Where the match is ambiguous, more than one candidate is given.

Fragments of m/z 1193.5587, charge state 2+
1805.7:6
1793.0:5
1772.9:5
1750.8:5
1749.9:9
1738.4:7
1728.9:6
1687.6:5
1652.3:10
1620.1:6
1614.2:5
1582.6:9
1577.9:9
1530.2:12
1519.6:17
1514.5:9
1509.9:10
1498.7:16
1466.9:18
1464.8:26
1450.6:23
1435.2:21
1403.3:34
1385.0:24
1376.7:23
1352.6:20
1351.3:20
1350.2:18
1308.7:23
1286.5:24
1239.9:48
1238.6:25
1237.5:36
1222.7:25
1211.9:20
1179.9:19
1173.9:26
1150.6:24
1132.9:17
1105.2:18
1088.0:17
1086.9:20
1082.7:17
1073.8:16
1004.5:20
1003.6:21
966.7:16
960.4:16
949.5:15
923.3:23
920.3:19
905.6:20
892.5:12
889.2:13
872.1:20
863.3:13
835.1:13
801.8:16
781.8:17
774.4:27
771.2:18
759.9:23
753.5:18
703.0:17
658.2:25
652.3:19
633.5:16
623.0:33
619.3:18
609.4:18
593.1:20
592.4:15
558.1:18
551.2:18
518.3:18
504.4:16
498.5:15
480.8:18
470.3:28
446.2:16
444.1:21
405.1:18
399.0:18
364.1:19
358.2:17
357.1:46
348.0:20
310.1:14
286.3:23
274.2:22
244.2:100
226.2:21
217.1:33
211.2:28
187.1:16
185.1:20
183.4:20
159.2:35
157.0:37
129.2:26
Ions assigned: 244.2 is y2 | 357.1 is y3 | 470.3 is y4 | 658.2 is y6 | 1003.6 is y9 | 1150.6 is y10 | 1237.5 is y11 | 1464.8 is y13 | 1577.9 is y14 | 1749.9 is y16 | 217.1 is b2 | 364.1 is b3 | 1728.9 is b15 | 129.2 is y1-H2O | 226.2 is y2-H2O | 619.3 is b5-H2O or y11^2 | 159.2 is imm W | 1238.6 is y11 13C | 1750.8 is y16 13C
Possible peptides:
- TDFSWDGINLSM[Oxidation]EDTTSILPK	0.99
Modified residues: oxidation on M12
Chemical formula: C104H160N24O38S
From protein: Protein FAM131B (Fam131b, Q3TY60)
Taxon: Mus musculus
Observed mass: 2385.103 Da

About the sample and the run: The material is from Mus musculus. Recorded for this sample: strain: Swiss; material: brain synaptic membrane fraction; time: postnatal day 15. Proteolytic enzyme: trypsin. Peptides were fragmented with HCD and the spectra were recorded on Orbitrap Fusion. MS2 resolution: low (0.5 m/z tolerance).